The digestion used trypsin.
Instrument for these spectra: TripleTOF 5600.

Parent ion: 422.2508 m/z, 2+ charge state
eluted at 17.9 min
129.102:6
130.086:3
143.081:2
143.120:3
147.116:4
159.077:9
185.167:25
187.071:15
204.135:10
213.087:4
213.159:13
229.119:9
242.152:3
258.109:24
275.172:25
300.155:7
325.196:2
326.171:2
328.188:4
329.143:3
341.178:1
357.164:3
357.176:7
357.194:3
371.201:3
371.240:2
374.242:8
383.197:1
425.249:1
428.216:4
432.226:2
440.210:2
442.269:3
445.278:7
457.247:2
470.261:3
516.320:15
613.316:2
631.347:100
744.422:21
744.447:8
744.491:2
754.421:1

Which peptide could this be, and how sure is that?
VLDAAVAGK 0.99

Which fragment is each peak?
- 129.10: y1-H2O
- 130.09: y1-NH3
- 143.08: int(AA)
- 147.12: y1
- 159.08: int(DA-CO)
- 185.17: a2
- 187.07: int(DA)
- 204.14: y2
- 213.16: b2
- 229.12: int(LD)
- 242.15: int(AAV)
- 258.11: int(DAA)
- 275.17: y3
- 300.16: int(LDA)
- 328.19: b3
- 357.18: int(DAAV)
- 374.24: y4
- 442.27: a5
- 445.28: y5
- 470.26: b5
- 516.32: y6
- 631.35: y7
- 744.42: y8

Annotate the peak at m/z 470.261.
m/z 470.261 corresponds to b5, i.e. the first 5 residues (VLDAA), charge 1+.

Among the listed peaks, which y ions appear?
y1, y2, y3, y4, y5, y6, y7 and y8.

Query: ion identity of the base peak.
The ion y7 gives the peak at m/z 631.347; it corresponds to the last 7 residues (DAAVAGK), charge 1+.